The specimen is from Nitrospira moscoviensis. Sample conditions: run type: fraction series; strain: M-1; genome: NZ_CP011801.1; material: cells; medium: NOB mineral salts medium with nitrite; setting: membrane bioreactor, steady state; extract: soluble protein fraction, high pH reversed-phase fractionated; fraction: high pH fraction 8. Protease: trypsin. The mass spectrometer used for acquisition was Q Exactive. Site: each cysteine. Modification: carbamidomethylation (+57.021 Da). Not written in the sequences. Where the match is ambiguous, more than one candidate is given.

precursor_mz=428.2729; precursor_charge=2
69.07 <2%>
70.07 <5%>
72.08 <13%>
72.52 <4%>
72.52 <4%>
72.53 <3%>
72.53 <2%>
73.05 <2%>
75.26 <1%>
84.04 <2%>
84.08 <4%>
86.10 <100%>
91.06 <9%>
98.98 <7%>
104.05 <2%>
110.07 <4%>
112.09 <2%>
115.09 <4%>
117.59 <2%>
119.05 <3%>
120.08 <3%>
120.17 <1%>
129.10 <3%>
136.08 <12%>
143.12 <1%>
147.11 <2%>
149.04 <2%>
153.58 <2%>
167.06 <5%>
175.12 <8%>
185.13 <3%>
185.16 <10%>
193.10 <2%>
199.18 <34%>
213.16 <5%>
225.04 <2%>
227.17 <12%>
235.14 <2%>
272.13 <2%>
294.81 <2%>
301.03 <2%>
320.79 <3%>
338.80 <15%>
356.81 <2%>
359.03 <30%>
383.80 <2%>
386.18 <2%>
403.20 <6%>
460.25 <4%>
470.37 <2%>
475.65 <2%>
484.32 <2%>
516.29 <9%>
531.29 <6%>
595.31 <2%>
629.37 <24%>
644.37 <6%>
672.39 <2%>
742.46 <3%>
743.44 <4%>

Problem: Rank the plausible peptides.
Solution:
1. IIILNNR (prob. 99%)

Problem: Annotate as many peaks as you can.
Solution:
mz,ion
175.12,y1
403.20,y3
516.29,y4
629.37,y5
742.46,y6
227.17,b2
272.13,y2-NH3
386.18,y3-NH3
199.18,a2
86.10,immonium L/I
112.09,immonium R-NH3

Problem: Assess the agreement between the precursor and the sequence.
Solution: Calculated m/z 428.2742 implies an error of -3.0 ppm.

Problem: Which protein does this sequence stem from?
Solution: Acetolactate synthase (ilvI, A0A0K2G8J7), residues 469 to 475.

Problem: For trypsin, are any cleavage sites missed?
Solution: It has none.

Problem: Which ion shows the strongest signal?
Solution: m/z 86.10 represents immonium L/I, namely the immonium ion of leucine or isoleucine.